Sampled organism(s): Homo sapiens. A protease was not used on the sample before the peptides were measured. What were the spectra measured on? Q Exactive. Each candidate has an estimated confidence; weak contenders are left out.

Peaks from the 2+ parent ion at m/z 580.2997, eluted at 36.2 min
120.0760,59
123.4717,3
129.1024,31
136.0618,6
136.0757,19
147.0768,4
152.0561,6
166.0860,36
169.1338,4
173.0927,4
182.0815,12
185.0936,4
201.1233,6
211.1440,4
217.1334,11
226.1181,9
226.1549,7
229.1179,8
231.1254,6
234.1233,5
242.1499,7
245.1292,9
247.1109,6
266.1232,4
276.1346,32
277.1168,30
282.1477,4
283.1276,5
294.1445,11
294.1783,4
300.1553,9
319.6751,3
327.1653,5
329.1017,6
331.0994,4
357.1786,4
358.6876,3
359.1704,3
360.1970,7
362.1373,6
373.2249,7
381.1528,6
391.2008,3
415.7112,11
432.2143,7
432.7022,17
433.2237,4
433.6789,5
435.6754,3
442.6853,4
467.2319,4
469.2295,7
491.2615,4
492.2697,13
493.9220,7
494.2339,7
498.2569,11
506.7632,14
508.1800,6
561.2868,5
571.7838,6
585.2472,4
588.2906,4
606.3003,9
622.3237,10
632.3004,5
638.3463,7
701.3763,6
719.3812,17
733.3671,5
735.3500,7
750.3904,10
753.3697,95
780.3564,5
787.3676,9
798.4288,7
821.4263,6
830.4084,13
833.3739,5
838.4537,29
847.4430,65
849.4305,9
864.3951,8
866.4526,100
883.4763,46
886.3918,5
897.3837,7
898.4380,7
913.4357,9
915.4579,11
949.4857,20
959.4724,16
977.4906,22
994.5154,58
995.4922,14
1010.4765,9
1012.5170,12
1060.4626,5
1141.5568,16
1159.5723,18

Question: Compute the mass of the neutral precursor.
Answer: 1158.585 Da, i.e. (m/z − 1.00728) × 2.

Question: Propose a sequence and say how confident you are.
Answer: FPKHQDLQF 0.99

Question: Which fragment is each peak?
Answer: 166.0860: y1 | 294.1445: y2 | 787.3676: y6 | 915.4579: y7 | 1012.5170: y8 | 506.7632: y8^2 | 245.1292: b2 | 373.2249: b3 | 638.3463: b5 | 319.6751: b5^2 | 753.3697: b6 | 866.4526: b7 | 994.5154: b8 | 276.1346: y2-H2O | 277.1168: y2-NH3 | 632.3004: y5-H2O | 898.4380: y7-NH3 | 995.4922: y8-NH3 | 498.2569: y8-NH3^2 | 492.2697: b4-H2O | 735.3500: b6-H2O | 849.4305: b7-NH3 | 977.4906: b8-NH3 | 217.1334: a2 | 838.4537: a7 | 571.7838: precursor-NH3^2 | 201.1233: internal DL-CO | 226.1549: internal PK | 229.1179: internal DL | 242.1499: internal LQ | 266.1232: internal HQ | 357.1786: internal QDL | 381.1528: internal HQD | 494.2339: internal HQDL | 606.3003: internal PKHQD | 719.3812: internal PKHQDL

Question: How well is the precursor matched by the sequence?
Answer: From the calculated m/z, 580.2984, an error of +2.3 ppm follows.

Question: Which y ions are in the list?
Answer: y1, y2, y6, y7 and y8.